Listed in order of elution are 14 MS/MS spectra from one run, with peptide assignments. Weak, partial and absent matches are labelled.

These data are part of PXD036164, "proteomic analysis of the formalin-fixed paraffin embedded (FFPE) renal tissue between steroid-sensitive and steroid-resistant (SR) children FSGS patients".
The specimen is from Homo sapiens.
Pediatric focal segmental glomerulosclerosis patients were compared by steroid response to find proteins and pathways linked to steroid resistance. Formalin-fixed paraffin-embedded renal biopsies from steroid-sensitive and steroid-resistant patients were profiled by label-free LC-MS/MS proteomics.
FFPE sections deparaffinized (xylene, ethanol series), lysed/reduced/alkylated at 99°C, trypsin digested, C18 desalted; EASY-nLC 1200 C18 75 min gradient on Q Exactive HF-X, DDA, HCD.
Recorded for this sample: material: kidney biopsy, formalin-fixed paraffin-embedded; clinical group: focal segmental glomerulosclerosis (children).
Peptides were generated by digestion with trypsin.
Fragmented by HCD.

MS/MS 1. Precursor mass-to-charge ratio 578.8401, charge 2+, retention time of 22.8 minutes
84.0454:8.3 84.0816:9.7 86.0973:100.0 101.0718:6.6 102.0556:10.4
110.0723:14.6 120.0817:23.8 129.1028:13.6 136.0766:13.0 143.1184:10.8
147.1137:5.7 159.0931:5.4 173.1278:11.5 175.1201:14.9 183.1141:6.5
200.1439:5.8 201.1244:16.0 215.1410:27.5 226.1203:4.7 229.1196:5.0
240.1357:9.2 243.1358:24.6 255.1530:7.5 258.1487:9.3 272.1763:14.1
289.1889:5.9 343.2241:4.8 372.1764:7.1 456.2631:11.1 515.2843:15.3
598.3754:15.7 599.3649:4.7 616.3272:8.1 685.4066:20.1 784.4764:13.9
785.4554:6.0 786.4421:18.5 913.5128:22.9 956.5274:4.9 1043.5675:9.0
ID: ISGLGLTPE(me)QK - tentative, 55% or ISGLGLTPEQK(me) - speculative, 10%
Ions assigned for the first candidate:
84.0454:8.3[imm. Q-NH3] 84.0816:9.7[imm. K-NH3] 86.0973:100.0[imm. L/I] 101.0718:6.6[imm. Q] 102.0556:10.4[?]
110.0723:14.6[?] 120.0817:23.8[?] 129.1028:13.6[y1-H2O] 136.0766:13.0[?] 143.1184:10.8[?]
147.1137:5.7[y1] 159.0931:5.4[?] 173.1278:11.5[a2] 175.1201:14.9[?] 183.1141:6.5[b2-H2O]
200.1439:5.8[?] 201.1244:16.0[b2] 215.1410:27.5[?] 226.1203:4.7[?] 229.1196:5.0[?]
240.1357:9.2[b3-H2O] 243.1358:24.6[?] 255.1530:7.5[?] 258.1487:9.3[b3] 272.1763:14.1[?]
289.1889:5.9[?] 343.2241:4.8[?] 372.1764:7.1[?] 456.2631:11.1[?] 515.2843:15.3[y4]
598.3754:15.7[?] 599.3649:4.7[?] 616.3272:8.1[y5] 685.4066:20.1[?] 784.4764:13.9[?]
785.4554:6.0[?] 786.4421:18.5[y7] 913.5128:22.9[?] 956.5274:4.9[y9] 1043.5675:9.0[y10]

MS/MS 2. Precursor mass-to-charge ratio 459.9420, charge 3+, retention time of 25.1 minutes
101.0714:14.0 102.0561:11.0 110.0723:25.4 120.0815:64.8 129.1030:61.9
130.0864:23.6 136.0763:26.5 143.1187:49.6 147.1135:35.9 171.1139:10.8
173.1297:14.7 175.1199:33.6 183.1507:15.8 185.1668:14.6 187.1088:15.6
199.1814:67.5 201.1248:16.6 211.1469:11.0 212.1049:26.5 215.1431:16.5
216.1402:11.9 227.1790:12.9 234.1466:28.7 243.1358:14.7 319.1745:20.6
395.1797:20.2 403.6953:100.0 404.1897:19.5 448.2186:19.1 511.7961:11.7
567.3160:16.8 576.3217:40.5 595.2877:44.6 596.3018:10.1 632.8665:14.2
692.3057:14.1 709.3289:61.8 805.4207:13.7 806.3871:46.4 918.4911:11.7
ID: LIELYK(me)EAGISK - speculative, 25% or LIELYKE(me)AGISK - speculative, 10%
Ions assigned for the first candidate:
101.0714:14.0[?] 102.0561:11.0[imm. E] 110.0723:25.4[?] 120.0815:64.8[?] 129.1030:61.9[y1-H2O]
130.0864:23.6[y1-NH3] 136.0763:26.5[imm. Y] 143.1187:49.6[?] 147.1135:35.9[y1] 171.1139:10.8[?]
173.1297:14.7[?] 175.1199:33.6[?] 183.1507:15.8[?] 185.1668:14.6[?] 187.1088:15.6[?]
199.1814:67.5[a2] 201.1248:16.6[?] 211.1469:11.0[?] 212.1049:26.5[?] 215.1431:16.5[?]
216.1402:11.9[?] 227.1790:12.9[b2] 234.1466:28.7[y2] 243.1358:14.7[?] 319.1745:20.6[?]
395.1797:20.2[?] 403.6953:100.0[?] 404.1897:19.5[?] 448.2186:19.1[?] 511.7961:11.7[y9^2+]
567.3160:16.8[y10-H2O^2+] 576.3217:40.5[y10^2+] 595.2877:44.6[?] 596.3018:10.1[?] 632.8665:14.2[y11^2+]
692.3057:14.1[?] 709.3289:61.8[?] 805.4207:13.7[?] 806.3871:46.4[?] 918.4911:11.7[?]

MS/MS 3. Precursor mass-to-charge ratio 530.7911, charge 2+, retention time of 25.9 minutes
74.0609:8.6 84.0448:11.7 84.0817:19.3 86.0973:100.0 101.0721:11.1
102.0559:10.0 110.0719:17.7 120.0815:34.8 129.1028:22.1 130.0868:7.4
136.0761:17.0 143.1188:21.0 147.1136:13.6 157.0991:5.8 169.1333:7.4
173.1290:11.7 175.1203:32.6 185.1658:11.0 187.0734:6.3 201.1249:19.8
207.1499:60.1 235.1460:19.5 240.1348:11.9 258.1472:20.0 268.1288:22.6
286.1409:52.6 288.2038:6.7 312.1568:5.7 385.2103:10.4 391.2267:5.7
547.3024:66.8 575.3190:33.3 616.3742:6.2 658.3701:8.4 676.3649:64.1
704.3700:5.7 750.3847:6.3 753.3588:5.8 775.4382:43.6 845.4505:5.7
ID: (fo)-GTVVTGTLER - fair, 80%
Ions assigned:
74.0609:8.6[imm. T] 84.0448:11.7[imm. E-H2O] 84.0817:19.3[?] 86.0973:100.0[imm. L/I] 101.0721:11.1[?]
102.0559:10.0[imm. E] 110.0719:17.7[?] 120.0815:34.8[?] 129.1028:22.1[?] 130.0868:7.4[?]
136.0761:17.0[?] 143.1188:21.0[?] 147.1136:13.6[?] 157.0991:5.8[?] 169.1333:7.4[?]
173.1290:11.7[int(TV-CO)] 175.1203:32.6[y1] 185.1658:11.0[?] 187.0734:6.3[b2] 201.1249:19.8[int(TV)]
207.1499:60.1[?] 235.1460:19.5[?] 240.1348:11.9[?] 258.1472:20.0[a3] 268.1288:22.6[b3-H2O]
286.1409:52.6[b3] 288.2038:6.7[?] 312.1568:5.7[?] 385.2103:10.4[b4] 391.2267:5.7[?]
547.3024:66.8[?] 575.3190:33.3[y5] 616.3742:6.2[?] 658.3701:8.4[?] 676.3649:64.1[y6]
704.3700:5.7[?] 750.3847:6.3[?] 753.3588:5.8[?] 775.4382:43.6[y7] 845.4505:5.7[?]

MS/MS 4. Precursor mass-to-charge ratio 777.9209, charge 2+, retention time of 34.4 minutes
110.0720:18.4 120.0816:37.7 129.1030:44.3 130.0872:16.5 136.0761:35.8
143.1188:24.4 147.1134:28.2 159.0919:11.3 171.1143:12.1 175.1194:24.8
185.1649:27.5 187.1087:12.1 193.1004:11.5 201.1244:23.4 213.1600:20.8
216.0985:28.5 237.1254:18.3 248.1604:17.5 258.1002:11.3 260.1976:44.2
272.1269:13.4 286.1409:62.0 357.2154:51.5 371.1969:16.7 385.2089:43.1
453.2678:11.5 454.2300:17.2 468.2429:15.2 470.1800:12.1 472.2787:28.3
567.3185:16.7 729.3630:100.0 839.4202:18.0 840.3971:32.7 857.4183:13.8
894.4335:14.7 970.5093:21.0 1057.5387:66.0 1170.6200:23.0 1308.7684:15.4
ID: unidentified

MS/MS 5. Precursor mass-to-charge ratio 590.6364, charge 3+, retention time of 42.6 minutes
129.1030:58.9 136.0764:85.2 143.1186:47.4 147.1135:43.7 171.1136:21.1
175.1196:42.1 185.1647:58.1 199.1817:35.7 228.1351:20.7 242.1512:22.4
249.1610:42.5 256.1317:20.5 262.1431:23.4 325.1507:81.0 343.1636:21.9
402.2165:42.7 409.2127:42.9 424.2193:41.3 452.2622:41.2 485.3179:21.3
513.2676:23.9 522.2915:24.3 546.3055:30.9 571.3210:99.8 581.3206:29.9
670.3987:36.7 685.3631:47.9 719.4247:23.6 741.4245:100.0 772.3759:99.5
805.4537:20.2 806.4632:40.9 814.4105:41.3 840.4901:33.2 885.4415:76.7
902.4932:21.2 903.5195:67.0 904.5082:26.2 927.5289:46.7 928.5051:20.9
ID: K(me)MGAPESGLAEYLFDK - good, 85%
Formula: C80H124N18O25S; Matched intensity: 35%; Protein: Ferritin heavy chain (FTH1, P02794); Location: 158-173; Residues whose order the peaks leave open: K1-A4, P5-G8
Ions assigned:
129.1030:58.9[y1-H2O] 136.0764:85.2[imm. Y] 143.1186:47.4[?] 147.1135:43.7[y1] 171.1136:21.1[?]
175.1196:42.1[?] 185.1647:58.1[?] 199.1817:35.7[?] 228.1351:20.7[?] 242.1512:22.4[int(GLA)]
249.1610:42.5[?] 256.1317:20.5[?] 262.1431:23.4[y2] 325.1507:81.0[?] 343.1636:21.9[?]
402.2165:42.7[b4] 409.2127:42.9[y3] 424.2193:41.3[?] 452.2622:41.2[?] 485.3179:21.3[?]
513.2676:23.9[?] 522.2915:24.3[y4] 546.3055:30.9[?] 571.3210:99.8[?] 581.3206:29.9[?]
670.3987:36.7[?] 685.3631:47.9[y5] 719.4247:23.6[?] 741.4245:100.0[?] 772.3759:99.5[b8]
805.4537:20.2[?] 806.4632:40.9[?] 814.4105:41.3[y6] 840.4901:33.2[?] 885.4415:76.7[b9]
902.4932:21.2[?] 903.5195:67.0[?] 904.5082:26.2[?] 927.5289:46.7[?] 928.5051:20.9[?]

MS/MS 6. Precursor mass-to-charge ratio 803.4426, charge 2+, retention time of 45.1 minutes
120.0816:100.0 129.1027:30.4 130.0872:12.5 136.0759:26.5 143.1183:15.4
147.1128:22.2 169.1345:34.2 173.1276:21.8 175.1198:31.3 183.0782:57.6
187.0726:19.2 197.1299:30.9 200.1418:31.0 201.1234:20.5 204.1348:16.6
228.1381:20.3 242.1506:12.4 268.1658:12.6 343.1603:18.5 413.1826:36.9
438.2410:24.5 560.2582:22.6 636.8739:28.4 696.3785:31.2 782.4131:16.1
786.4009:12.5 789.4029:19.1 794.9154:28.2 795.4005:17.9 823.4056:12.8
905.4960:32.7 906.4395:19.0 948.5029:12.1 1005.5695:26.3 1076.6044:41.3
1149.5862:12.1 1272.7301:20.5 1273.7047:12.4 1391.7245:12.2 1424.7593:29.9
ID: DAFPVAGQK(fo)LIYAGK - fair, 75%
Ions assigned:
120.0816:100.0[imm. F] 129.1027:30.4[y1-H2O] 130.0872:12.5[y1-NH3] 136.0759:26.5[imm. Y] 143.1183:15.4[?]
147.1128:22.2[y1] 169.1345:34.2[int(PV-CO)] 173.1276:21.8[?] 175.1198:31.3[?] 183.0782:57.6[?]
187.0726:19.2[b2] 197.1299:30.9[int(PV)] 200.1418:31.0[?] 201.1234:20.5[?] 204.1348:16.6[y2]
228.1381:20.3[?] 242.1506:12.4[?] 268.1658:12.6[int(PVA)] 343.1603:18.5[?] 413.1826:36.9[b4-H2O]
438.2410:24.5[y4] 560.2582:22.6[?] 636.8739:28.4[y12^2+] 696.3785:31.2[?] 782.4131:16.1[?]
786.4009:12.5[?] 789.4029:19.1[?] 794.9154:28.2[prec-NH3^2+] 795.4005:17.9[?] 823.4056:12.8[?]
905.4960:32.7[?] 906.4395:19.0[?] 948.5029:12.1[?] 1005.5695:26.3[y9] 1076.6044:41.3[y10]
1149.5862:12.1[?] 1272.7301:20.5[y12] 1273.7047:12.4[?] 1391.7245:12.2[?] 1424.7593:29.9[?]

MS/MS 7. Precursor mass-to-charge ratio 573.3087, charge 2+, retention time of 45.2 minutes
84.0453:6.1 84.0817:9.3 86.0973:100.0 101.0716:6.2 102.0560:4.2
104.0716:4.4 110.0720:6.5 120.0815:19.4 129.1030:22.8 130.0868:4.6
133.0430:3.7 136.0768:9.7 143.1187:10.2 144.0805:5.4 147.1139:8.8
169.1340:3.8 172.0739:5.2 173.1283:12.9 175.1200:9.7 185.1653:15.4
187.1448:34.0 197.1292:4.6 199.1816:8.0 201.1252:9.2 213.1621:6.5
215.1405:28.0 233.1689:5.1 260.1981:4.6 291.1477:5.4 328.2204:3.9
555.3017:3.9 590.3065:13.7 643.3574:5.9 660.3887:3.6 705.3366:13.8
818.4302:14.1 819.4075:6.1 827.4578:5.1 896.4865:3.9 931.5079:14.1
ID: (cam)-NFAIGYYLK - fair, 75%
Ions assigned:
84.0453:6.1[?] 84.0817:9.3[imm. K-NH3] 86.0973:100.0[imm. L/I] 101.0716:6.2[?] 102.0560:4.2[?]
104.0716:4.4[?] 110.0720:6.5[?] 120.0815:19.4[imm. F] 129.1030:22.8[y1-H2O] 130.0868:4.6[y1-NH3]
133.0430:3.7[?] 136.0768:9.7[imm. Y] 143.1187:10.2[?] 144.0805:5.4[a1] 147.1139:8.8[y1]
169.1340:3.8[?] 172.0739:5.2[b1] 173.1283:12.9[?] 175.1200:9.7[?] 185.1653:15.4[?]
187.1448:34.0[?] 197.1292:4.6[?] 199.1816:8.0[?] 201.1252:9.2[?] 213.1621:6.5[?]
215.1405:28.0[?] 233.1689:5.1[?] 260.1981:4.6[y2] 291.1477:5.4[a2] 328.2204:3.9[?]
555.3017:3.9[?] 590.3065:13.7[?] 643.3574:5.9[y5] 660.3887:3.6[?] 705.3366:13.8[b6-H2O]
818.4302:14.1[?] 819.4075:6.1[?] 827.4578:5.1[y7] 896.4865:3.9[?] 931.5079:14.1[?]

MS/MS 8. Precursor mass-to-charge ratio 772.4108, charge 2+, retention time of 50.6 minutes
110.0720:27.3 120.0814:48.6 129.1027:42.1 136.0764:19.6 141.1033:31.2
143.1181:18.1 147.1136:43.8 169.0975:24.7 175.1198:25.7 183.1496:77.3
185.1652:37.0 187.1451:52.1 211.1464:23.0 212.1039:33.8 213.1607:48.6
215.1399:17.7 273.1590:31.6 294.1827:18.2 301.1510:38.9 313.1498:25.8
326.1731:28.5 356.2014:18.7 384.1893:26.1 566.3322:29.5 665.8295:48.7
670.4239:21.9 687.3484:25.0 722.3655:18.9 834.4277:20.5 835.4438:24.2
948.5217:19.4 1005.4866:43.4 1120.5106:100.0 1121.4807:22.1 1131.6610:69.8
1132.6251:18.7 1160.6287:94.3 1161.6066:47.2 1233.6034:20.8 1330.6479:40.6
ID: APNTPDILE(cam)IEFK - tentative, 40% or APNTPDILEIE(cam)FK - speculative, 35%
Ions assigned for the first candidate:
110.0720:27.3[?] 120.0814:48.6[imm. F] 129.1027:42.1[y1-H2O] 136.0764:19.6[?] 141.1033:31.2[a2]
143.1181:18.1[?] 147.1136:43.8[y1] 169.0975:24.7[b2] 175.1198:25.7[?] 183.1496:77.3[?]
185.1652:37.0[?] 187.1451:52.1[?] 211.1464:23.0[?] 212.1039:33.8[?] 213.1607:48.6[?]
215.1399:17.7[?] 273.1590:31.6[?] 294.1827:18.2[y2] 301.1510:38.9[?] 313.1498:25.8[int(PNT)]
326.1731:28.5[int(PDI)] 356.2014:18.7[?] 384.1893:26.1[b4] 566.3322:29.5[?] 665.8295:48.7[?]
670.4239:21.9[?] 687.3484:25.0[?] 722.3655:18.9[y5] 834.4277:20.5[?] 835.4438:24.2[y6]
948.5217:19.4[y7] 1005.4866:43.4[?] 1120.5106:100.0[?] 1121.4807:22.1[?] 1131.6610:69.8[?]
1132.6251:18.7[?] 1160.6287:94.3[y9] 1161.6066:47.2[?] 1233.6034:20.8[b11-NH3] 1330.6479:40.6[?]

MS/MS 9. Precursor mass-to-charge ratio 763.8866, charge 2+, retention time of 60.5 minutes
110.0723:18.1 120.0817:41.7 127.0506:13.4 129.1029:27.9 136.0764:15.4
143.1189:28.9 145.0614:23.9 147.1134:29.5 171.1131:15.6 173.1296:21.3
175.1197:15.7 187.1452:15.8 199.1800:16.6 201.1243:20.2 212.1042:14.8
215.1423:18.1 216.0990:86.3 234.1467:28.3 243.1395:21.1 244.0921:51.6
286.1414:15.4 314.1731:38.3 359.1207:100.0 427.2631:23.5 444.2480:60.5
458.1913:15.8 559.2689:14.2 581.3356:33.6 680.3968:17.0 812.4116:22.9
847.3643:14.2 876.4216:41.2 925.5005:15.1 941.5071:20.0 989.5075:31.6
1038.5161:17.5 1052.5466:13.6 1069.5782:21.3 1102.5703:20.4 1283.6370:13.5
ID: (cam)-DADVQNFVSFISK - fair, 70%
Ions assigned:
110.0723:18.1[?] 120.0817:41.7[imm. F] 127.0506:13.4[?] 129.1029:27.9[y1-H2O] 136.0764:15.4[?]
143.1189:28.9[?] 145.0614:23.9[a1] 147.1134:29.5[y1] 171.1131:15.6[?] 173.1296:21.3[int(IS-CO)]
175.1197:15.7[?] 187.1452:15.8[?] 199.1800:16.6[?] 201.1243:20.2[int(IS)] 212.1042:14.8[?]
215.1423:18.1[?] 216.0990:86.3[a2] 234.1467:28.3[y2] 243.1395:21.1[?] 244.0921:51.6[b2]
286.1414:15.4[int(ADV)] 314.1731:38.3[?] 359.1207:100.0[b3] 427.2631:23.5[?] 444.2480:60.5[?]
458.1913:15.8[b4] 559.2689:14.2[?] 581.3356:33.6[y5] 680.3968:17.0[y6] 812.4116:22.9[?]
847.3643:14.2[b7] 876.4216:41.2[?] 925.5005:15.1[?] 941.5071:20.0[y8] 989.5075:31.6[?]
1038.5161:17.5[?] 1052.5466:13.6[y9-NH3] 1069.5782:21.3[y9] 1102.5703:20.4[?] 1283.6370:13.5[?]

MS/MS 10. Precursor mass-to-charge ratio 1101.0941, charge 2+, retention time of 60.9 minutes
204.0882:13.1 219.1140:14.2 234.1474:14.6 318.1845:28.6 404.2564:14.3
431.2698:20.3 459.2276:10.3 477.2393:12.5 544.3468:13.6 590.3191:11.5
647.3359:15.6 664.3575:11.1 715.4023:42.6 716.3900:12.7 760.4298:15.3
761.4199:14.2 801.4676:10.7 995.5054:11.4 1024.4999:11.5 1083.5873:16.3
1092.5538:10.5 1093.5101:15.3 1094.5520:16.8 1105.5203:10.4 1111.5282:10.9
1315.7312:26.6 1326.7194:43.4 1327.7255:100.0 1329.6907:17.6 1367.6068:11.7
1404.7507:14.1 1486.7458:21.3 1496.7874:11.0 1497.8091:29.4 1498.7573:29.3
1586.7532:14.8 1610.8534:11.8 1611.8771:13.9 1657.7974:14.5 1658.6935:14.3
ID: AFVILASQFLSH(cam)DPEQLTK - speculative, 35%
Ions assigned:
204.0882:13.1[?] 219.1140:14.2[b2] 234.1474:14.6[?] 318.1845:28.6[b3] 404.2564:14.3[?]
431.2698:20.3[b4] 459.2276:10.3[?] 477.2393:12.5[?] 544.3468:13.6[b5] 590.3191:11.5[?]
647.3359:15.6[?] 664.3575:11.1[?] 715.4023:42.6[y6] 716.3900:12.7[?] 760.4298:15.3[?]
761.4199:14.2[?] 801.4676:10.7[?] 995.5054:11.4[?] 1024.4999:11.5[y8] 1083.5873:16.3[?]
1092.5538:10.5[prec-NH3^2+] 1093.5101:15.3[y9-H2O] 1094.5520:16.8[?] 1105.5203:10.4[?] 1111.5282:10.9[y9]
1315.7312:26.6[?] 1326.7194:43.4[?] 1327.7255:100.0[?] 1329.6907:17.6[?] 1367.6068:11.7[?]
1404.7507:14.1[?] 1486.7458:21.3[b13] 1496.7874:11.0[?] 1497.8091:29.4[?] 1498.7573:29.3[?]
1586.7532:14.8[y13] 1610.8534:11.8[?] 1611.8771:13.9[?] 1657.7974:14.5[y14] 1658.6935:14.3[?]

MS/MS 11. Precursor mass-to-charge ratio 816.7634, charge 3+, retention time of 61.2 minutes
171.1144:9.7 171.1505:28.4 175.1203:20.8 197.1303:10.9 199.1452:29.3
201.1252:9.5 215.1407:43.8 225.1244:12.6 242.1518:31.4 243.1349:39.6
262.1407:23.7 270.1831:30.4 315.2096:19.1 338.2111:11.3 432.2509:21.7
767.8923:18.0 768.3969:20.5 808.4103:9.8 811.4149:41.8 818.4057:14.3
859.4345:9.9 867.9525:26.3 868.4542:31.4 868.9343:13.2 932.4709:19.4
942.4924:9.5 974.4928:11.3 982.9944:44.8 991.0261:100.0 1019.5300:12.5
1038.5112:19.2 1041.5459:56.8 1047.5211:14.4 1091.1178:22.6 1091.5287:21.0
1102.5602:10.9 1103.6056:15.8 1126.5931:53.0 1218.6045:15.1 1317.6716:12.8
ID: ELLQTELSGFLDAQK(me)DVDAVDK - speculative, 20% or ELLQTELSGFLDAQKD(me)VDAVDK - speculative, 5% or ELLQTELSGFLDAQKDVD(me)AVDK - speculative, 5%
Ions assigned for the first candidate:
171.1144:9.7[?] 171.1505:28.4[?] 175.1203:20.8[?] 197.1303:10.9[?] 199.1452:29.3[?]
201.1252:9.5[?] 215.1407:43.8[a2] 225.1244:12.6[b2-H2O] 242.1518:31.4[?] 243.1349:39.6[b2]
262.1407:23.7[y2] 270.1831:30.4[?] 315.2096:19.1[?] 338.2111:11.3[b3-H2O] 432.2509:21.7[y4]
767.8923:18.0[y14^2+] 768.3969:20.5[y14^2+ M+1] 808.4103:9.8[?] 811.4149:41.8[y15^2+] 818.4057:14.3[?]
859.4345:9.9[y16-NH3^2+] 867.9525:26.3[y16^2+] 868.4542:31.4[y16^2+ M+1] 868.9343:13.2[?] 932.4709:19.4[y17^2+]
942.4924:9.5[b17-H2O^2+] 974.4928:11.3[y18-NH3^2+] 982.9944:44.8[y18^2+] 991.0261:100.0[?] 1019.5300:12.5[?]
1038.5112:19.2[y19-NH3^2+] 1041.5459:56.8[?] 1047.5211:14.4[?] 1091.1178:22.6[?] 1091.5287:21.0[?]
1102.5602:10.9[y10] 1103.6056:15.8[?] 1126.5931:53.0[?] 1218.6045:15.1[?] 1317.6716:12.8[?]

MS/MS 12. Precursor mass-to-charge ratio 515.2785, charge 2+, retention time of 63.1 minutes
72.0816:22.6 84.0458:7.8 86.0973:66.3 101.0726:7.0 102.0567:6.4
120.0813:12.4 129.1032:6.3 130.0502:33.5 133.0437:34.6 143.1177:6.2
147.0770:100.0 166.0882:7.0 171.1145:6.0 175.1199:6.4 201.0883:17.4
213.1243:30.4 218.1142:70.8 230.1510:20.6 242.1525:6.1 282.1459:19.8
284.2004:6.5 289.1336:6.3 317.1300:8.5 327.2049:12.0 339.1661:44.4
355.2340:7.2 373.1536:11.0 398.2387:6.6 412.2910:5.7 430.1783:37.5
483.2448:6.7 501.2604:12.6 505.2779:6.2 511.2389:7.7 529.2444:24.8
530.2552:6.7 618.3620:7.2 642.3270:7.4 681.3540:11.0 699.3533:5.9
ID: (fo)-LAC(cam)GVIGIAQ - good, 90%
Formula: C44H76N12O14S; Matched intensity: 74%; Protein: Superoxide dismutase [Cu-Zn] (SOD1, P00441); Location: 145-154; Residues whose order the peaks leave open: L1-A2
Ions assigned:
72.0816:22.6[imm. V] 84.0458:7.8[imm. Q-NH3] 86.0973:66.3[imm. L/I] 101.0726:7.0[imm. Q] 102.0567:6.4[?]
120.0813:12.4[?] 129.1032:6.3[?] 130.0502:33.5[y1-NH3] 133.0437:34.6[imm. C(cam)] 143.1177:6.2[int(IG-CO)]
147.0770:100.0[y1] 166.0882:7.0[?] 171.1145:6.0[int(IG)] 175.1199:6.4[?] 201.0883:17.4[y2-NH3]
213.1243:30.4[b2] 218.1142:70.8[y2] 230.1510:20.6[?] 242.1525:6.1[int(GIA)] 282.1459:19.8[?]
284.2004:6.5[int(IGI)] 289.1336:6.3[?] 317.1300:8.5[int(C(cam)GV)] 327.2049:12.0[int(GVIG)] 339.1661:44.4[?]
355.2340:7.2[int(IGIA)] 373.1536:11.0[b3] 398.2387:6.6[?] 412.2910:5.7[?] 430.1783:37.5[b4]
483.2448:6.7[?] 501.2604:12.6[?] 505.2779:6.2[?] 511.2389:7.7[b5-H2O] 529.2444:24.8[b5]
530.2552:6.7[?] 618.3620:7.2[?] 642.3270:7.4[b6] 681.3540:11.0[?] 699.3533:5.9[b7]

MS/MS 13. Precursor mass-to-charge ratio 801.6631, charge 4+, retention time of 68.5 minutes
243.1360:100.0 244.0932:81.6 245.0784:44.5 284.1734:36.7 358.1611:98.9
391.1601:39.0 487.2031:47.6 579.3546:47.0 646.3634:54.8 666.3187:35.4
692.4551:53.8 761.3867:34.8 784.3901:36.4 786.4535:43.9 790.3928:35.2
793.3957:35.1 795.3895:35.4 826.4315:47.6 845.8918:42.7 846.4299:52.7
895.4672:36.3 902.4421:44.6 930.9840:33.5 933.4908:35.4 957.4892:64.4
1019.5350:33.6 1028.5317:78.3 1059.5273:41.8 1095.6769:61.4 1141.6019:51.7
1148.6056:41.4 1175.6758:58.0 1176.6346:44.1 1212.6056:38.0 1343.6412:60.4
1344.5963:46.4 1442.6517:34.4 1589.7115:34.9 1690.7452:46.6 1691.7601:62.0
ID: no reliable match

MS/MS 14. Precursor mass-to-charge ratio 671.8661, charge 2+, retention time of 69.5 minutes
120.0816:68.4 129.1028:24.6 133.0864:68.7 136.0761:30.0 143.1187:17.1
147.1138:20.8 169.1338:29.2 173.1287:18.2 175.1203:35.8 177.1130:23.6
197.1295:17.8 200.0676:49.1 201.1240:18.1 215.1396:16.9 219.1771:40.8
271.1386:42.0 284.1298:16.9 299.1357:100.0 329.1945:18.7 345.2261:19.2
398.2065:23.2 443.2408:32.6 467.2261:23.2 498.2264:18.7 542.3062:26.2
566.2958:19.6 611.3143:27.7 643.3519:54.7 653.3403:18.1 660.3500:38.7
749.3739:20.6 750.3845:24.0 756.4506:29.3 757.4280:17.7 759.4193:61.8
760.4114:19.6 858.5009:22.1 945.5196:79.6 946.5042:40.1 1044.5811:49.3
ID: (fo)-GGGVVSVVWEGLR - good, 85%
Formula: C60H95N17O18; Matched intensity: 38%; Protein: Paralemmin-3 (PALM3, A6NDB9); Location: 214-226; Residues whose order the peaks leave open: G1-G3, S6-V7, W9-E10, G11-L12
Ions assigned:
120.0816:68.4[?] 129.1028:24.6[?] 133.0864:68.7[?] 136.0761:30.0[?] 143.1187:17.1[?]
147.1138:20.8[?] 169.1338:29.2[?] 173.1287:18.2[?] 175.1203:35.8[y1] 177.1130:23.6[?]
197.1295:17.8[?] 200.0676:49.1[b3] 201.1240:18.1[?] 215.1396:16.9[?] 219.1771:40.8[?]
271.1386:42.0[?] 284.1298:16.9[?] 299.1357:100.0[b4] 329.1945:18.7[?] 345.2261:19.2[y3]
398.2065:23.2[b5] 443.2408:32.6[?] 467.2261:23.2[b6-H2O] 498.2264:18.7[?] 542.3062:26.2[?]
566.2958:19.6[b7-H2O] 611.3143:27.7[?] 643.3519:54.7[?] 653.3403:18.1[?] 660.3500:38.7[y5]
749.3739:20.6[?] 750.3845:24.0[?] 756.4506:29.3[?] 757.4280:17.7[?] 759.4193:61.8[y6]
760.4114:19.6[?] 858.5009:22.1[?] 945.5196:79.6[y8] 946.5042:40.1[?] 1044.5811:49.3[y9]